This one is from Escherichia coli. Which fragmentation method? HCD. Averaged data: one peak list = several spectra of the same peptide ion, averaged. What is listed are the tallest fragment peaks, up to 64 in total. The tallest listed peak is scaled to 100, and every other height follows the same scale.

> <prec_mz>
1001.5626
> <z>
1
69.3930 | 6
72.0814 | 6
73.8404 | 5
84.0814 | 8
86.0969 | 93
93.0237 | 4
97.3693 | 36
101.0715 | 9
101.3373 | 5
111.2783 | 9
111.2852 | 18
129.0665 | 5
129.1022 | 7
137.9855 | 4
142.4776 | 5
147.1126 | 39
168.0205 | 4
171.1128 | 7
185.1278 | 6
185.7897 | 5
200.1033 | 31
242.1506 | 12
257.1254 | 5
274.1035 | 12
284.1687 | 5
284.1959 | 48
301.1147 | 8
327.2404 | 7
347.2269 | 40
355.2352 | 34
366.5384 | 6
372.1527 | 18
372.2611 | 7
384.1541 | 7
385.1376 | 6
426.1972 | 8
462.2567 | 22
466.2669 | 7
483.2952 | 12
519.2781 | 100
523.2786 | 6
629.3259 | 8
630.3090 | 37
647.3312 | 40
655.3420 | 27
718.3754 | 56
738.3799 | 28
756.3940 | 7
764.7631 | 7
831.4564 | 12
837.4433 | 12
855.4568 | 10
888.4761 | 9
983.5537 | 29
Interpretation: LGIAQGDTVK (prob. 0.99)
Modifications: none; Molecular formula: C43H76N12O15; Calculated monoisotopic mass: 1000.5553 Da; Intensity explained: 84%; Species: Escherichia coli; Stretches of unproven order: none
Peak assignments:
m/z 147.1126: y1
m/z 347.2269: y3
m/z 462.2567: y4
m/z 519.2781: y5
m/z 647.3312: y6
m/z 718.3754: y7
m/z 831.4564: y8
m/z 888.4761: y9
m/z 171.1128: b2
m/z 284.1959: b3
m/z 355.2352: b4
m/z 483.2952: b5
m/z 655.3420: b7
m/z 756.3940: b8
m/z 855.4568: b9
m/z 129.1022: y1-H2O
m/z 629.3259: y6-H2O
m/z 630.3090: y6-NH3
m/z 466.2669: b5-NH3
m/z 523.2786: b6-NH3
m/z 738.3799: b8-H2O
m/z 837.4433: b9-H2O
m/z 327.2404: a4
m/z 983.5537: parent-H2O
m/z 185.1278: int(IA)
m/z 200.1033: int(AQ)
m/z 242.1506: int(GIA)
m/z 257.1254: int(AQG)
m/z 274.1035: int(GDT)
m/z 301.1147: int(QGD)
m/z 372.1527: int(AQGD)
m/z 72.0814: V immonium
m/z 84.0814: K-NH3 immonium
m/z 86.0969: L/I immonium
m/z 101.0715: Q immonium